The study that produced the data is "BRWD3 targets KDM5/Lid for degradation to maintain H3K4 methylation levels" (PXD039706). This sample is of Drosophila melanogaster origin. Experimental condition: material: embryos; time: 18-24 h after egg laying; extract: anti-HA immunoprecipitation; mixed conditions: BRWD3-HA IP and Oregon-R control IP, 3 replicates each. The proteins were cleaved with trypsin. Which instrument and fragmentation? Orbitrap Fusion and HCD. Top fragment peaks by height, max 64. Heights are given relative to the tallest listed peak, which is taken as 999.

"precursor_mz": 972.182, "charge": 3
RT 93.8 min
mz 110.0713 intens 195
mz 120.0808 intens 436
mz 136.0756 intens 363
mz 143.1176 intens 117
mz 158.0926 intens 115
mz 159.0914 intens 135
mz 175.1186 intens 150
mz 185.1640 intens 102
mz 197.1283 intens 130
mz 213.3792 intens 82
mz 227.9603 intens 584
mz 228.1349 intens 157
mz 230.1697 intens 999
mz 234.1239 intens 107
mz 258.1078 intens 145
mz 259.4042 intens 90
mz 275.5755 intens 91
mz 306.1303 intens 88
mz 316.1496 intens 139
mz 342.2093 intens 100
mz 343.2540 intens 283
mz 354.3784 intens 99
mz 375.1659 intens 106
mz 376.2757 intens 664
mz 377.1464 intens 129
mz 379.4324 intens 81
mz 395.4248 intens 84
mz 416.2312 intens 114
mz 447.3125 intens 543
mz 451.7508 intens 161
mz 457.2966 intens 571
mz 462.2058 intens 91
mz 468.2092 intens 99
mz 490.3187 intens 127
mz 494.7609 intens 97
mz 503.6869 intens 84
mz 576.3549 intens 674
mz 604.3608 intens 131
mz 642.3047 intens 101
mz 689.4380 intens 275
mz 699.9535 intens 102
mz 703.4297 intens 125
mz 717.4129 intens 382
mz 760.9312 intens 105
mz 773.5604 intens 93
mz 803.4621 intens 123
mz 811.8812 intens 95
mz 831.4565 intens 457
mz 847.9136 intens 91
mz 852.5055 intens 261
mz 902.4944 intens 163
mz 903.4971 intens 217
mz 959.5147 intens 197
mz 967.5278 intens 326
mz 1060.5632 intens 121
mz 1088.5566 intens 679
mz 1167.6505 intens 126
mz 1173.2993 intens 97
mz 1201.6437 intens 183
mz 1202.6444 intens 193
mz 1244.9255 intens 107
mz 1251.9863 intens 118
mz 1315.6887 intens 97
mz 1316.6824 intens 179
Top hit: [TMT6plex]-LNPYNAGELNFDGITVDYIEAK[TMT6plex], 99%
Elemental formula: C127[13C]8H206N28[15N]2O41
Monoisotopic mass: 2913.5166 Da
Explained intensity: 65%
Cleavages seen: 16 of 21
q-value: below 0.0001
Measured neutral mass: 2913.524 Da
Annotated peaks: 376.2757 y1, 447.3125 y2, 576.3549 y3, 689.4380 y4, 852.5055 y5, 967.5278 y6, 1167.6505 y8, 343.2540 b1, 457.2966 b2, 717.4129 b4, 831.4565 b5, 902.4944 b6, 959.5147 b7, 1088.5566 b8, 1201.6437 b9, 1315.6887 b10, 803.4621 a5, 1060.5632 a8, 228.1349 LN internal, 258.1078 AGE internal, 316.1496 TVD internal, 375.1659 NPY internal, 377.1464 NFD internal, 120.0808 immonium F, 136.0756 immonium Y, 230.1697 cleaved tag, 1202.6444 b9 M+1